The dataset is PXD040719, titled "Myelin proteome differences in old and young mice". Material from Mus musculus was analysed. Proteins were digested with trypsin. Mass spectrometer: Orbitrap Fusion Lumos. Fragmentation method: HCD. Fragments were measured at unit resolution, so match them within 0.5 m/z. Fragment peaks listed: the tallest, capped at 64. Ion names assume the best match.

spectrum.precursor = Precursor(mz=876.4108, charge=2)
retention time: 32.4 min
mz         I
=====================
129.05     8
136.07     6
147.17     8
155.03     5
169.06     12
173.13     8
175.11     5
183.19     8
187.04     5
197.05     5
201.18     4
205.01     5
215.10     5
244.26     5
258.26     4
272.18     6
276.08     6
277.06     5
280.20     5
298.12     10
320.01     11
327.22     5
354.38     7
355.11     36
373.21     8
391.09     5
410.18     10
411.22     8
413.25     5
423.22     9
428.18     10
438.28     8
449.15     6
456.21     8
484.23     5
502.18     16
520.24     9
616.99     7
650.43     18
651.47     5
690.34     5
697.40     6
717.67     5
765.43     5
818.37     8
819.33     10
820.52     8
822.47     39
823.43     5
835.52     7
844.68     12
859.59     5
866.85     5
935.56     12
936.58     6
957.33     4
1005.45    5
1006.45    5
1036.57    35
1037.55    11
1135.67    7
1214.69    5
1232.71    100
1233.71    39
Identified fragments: y1+ +K at 147.17; y2+ +E at 276.08; y3+ +F at 423.22; y6+ +GGL at 650.43; y7+ +D at 765.43; y8+ +G at 822.47; y9+ +I at 935.56; y10+ +T at 1036.57; y11+ +V at 1135.67; y12+ +P at 1232.71; y12++ at 616.99; b2+ +EA at 201.18; b4+ +DG at 373.21; b5+ +M[Oxidation] at 520.24; y2-H2O+ at 258.26; y12-H2O+ at 1214.69; b2-H2O+ at 183.19; b3-H2O+ at 298.12; b4-H2O+ at 355.11; b5-H2O+ at 502.18; a2+ at 173.13; y6+ M+1 at 651.47; y8+ M+1 at 823.43; y9+ M+1 at 936.58; y10+ M+1 at 1037.55; y12+ M+1 at 1233.71
Best candidate: EADGM[Oxidation]PVTIGDGGLFEK - almost certain, 99%
Elemental formula: C75H118N18O28S
Matched intensity: 63%
Backbone bonds with an ion: 12 of 16
Protein match: Ciliary neurotrophic factor (Cntf, P51642)
Protein positions: 138-154
Taxon: Mus musculus
Neutral mass: 1750.807 Da
Order not fixed by the main ion series: E1-A2, D3-G4, G12-L14